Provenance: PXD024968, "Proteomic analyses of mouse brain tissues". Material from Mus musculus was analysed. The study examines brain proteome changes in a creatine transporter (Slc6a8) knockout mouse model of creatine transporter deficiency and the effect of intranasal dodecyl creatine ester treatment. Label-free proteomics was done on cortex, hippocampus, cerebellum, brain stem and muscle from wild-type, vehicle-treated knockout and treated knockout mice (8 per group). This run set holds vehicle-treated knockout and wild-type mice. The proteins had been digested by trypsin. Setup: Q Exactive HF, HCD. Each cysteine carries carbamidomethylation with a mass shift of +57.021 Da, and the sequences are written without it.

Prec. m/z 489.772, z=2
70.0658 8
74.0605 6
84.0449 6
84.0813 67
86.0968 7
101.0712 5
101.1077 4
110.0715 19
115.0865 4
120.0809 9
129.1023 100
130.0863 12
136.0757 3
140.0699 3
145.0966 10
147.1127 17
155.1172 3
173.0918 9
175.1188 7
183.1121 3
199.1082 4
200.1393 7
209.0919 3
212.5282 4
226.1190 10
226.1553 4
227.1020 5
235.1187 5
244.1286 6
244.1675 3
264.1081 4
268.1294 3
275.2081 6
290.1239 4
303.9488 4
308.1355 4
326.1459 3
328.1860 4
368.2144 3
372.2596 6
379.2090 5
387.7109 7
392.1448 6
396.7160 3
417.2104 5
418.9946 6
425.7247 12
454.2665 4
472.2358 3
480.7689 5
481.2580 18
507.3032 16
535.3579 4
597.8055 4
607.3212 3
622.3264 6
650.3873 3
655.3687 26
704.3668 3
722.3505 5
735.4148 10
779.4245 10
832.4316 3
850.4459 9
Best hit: KDLDGFRK, probability 0.99
Chemical formula: C43H71N13O13 | Calculated monoisotopic mass: 977.5294 Da | Cleavages seen: 5 of 7 | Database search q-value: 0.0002 | Protein: UTP--glucose-1-phosphate uridylyltransferase (Ugp2, Q91ZJ5) | Species: Mus musculus | Observed mass: 977.529 Da
Assigned peaks: y1 147.1127, y4 507.3032, y5 622.3264, y6 735.4148, y6++ 368.2144, y7 850.4459, y7++ 425.7247, b2 244.1286, b4 472.2358, b7 832.4316, y1-H2O 129.1023, y1-NH3 130.0863, y7-NH3++ 417.2104, b2-H2O 226.1190, b2-NH3 227.1020, a1 101.1077, p-H2O++ 480.7689, p-NH3++ 481.2580, imm. K-NH3 84.0813, imm. L/I 86.0968, imm. F 120.0809